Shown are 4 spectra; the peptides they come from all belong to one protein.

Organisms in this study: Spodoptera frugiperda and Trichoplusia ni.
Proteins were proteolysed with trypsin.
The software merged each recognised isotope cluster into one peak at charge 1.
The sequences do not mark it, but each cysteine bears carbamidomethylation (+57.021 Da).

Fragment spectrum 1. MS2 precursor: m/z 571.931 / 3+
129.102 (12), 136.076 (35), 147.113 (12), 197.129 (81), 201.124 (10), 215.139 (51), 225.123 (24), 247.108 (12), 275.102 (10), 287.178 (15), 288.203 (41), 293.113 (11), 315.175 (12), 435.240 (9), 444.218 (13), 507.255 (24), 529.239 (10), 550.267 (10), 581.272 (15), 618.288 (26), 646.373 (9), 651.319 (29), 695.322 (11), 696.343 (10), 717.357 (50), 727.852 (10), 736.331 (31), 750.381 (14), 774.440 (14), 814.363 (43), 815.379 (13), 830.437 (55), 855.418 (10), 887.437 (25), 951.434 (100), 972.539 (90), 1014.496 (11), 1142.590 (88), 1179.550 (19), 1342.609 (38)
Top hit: ELEYEVHYTN(deam)M(ox)IR (prob. 0.99)
What each peak is: y7 = 951.43, a2 = 215.14, y6 = 814.36, y2 = 288.20, y10 = 1342.61, Imm-Y = 136.08, y11++ = 736.33, y5 = 651.32, y7-CH4SO = 887.44, b2-H2O = 225.12, y9 = 1179.55, y9-H2O++ = 581.27, y6-CH4SO = 750.38, internal-EY = 293.11, internal-YEVH = 529.24, internal-EY-H2O = 275.10, y4 = 550.27, y3 = 435.24

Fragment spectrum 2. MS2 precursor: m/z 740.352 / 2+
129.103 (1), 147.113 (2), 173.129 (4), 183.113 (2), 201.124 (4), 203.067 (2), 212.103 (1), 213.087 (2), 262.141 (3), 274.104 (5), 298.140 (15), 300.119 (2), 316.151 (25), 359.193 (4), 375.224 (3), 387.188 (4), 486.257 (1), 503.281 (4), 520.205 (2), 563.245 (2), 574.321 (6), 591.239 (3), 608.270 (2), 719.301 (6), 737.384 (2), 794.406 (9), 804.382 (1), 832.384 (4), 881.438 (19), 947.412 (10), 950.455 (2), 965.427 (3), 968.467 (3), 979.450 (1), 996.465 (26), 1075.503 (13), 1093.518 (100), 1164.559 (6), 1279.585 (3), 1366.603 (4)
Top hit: LSDAPN(deam)SGYAQLDK (prob. 0.99)
What each peak is: y10 = 1093.52, y9 = 996.47, b3 = 316.15, y8 = 881.44, b3-H2O = 298.14, y10-H2O = 1075.50, y7 = 794.41, y5 = 574.32, y11 = 1164.56, internal-SDA = 274.10, b2 = 201.12, a4 = 359.19, b4 = 387.19, a2 = 173.13, y4 = 503.28, y13 = 1366.60, y3 = 375.22, y2 = 262.14, internal-PN(deam)SGYA = 591.24, y12 = 1279.59, y1 = 147.11, b2-H2O = 183.11, y6 = 737.38, internal-SD = 203.07, internal-PN(deam) = 213.09, internal-PN(deam)SGY = 520.21, internal-PN(deam)S = 300.12, y4-NH3 = 486.26, y1-H2O = 129.10

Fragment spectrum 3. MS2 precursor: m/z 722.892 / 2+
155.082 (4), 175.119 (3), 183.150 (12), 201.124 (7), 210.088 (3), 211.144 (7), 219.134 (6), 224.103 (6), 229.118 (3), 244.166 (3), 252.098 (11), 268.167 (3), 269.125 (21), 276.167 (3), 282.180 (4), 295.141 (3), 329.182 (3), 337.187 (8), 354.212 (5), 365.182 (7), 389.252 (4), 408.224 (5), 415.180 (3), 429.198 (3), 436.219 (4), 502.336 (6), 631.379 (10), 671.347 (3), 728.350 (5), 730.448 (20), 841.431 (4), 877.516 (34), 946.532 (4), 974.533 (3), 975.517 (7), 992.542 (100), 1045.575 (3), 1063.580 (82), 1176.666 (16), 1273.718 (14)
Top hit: NGPLAN(deam)FVEIITR (prob. 0.99)
What each peak is: y8 = 992.54, y9 = 1063.58, y7 = 877.52, b3 = 269.13, y6 = 730.45, y10 = 1176.67, y11 = 1273.72, internal-PL-CO = 183.15, b3-NH3 = 252.10, y5 = 631.38, b4-NH3 = 365.18, y8-NH3 = 975.52, internal-VE-CO = 201.12, internal-PL = 211.14, y4 = 502.34, y3 = 389.25, internal-PLA = 282.18, internal-GP = 155.08, b5-NH3 = 436.22, y2 = 276.17, internal-GPL = 268.17, y1 = 175.12, internal-VE = 229.12, y9-H2O = 1045.58, y8-H2O = 974.53

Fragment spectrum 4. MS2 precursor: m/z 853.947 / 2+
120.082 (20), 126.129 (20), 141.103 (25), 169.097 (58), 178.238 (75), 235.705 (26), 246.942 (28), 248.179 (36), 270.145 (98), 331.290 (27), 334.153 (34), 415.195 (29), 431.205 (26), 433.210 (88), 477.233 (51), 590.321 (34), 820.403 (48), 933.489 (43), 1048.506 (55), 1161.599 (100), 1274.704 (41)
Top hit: PATYLLDITELTNDK (prob. 0.99)
What each peak is: y10 = 1161.60, b3 = 270.15, b4 = 433.21, b2 = 169.10, y9 = 1048.51, y4 = 477.23, y7 = 820.40, y8 = 933.49, y11 = 1274.70, y5 = 590.32, b4-H2O = 415.20, a2 = 141.10

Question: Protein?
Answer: Sortilin-related receptor (LOC113495973, A0A7E5VR08, Trichoplusia ni).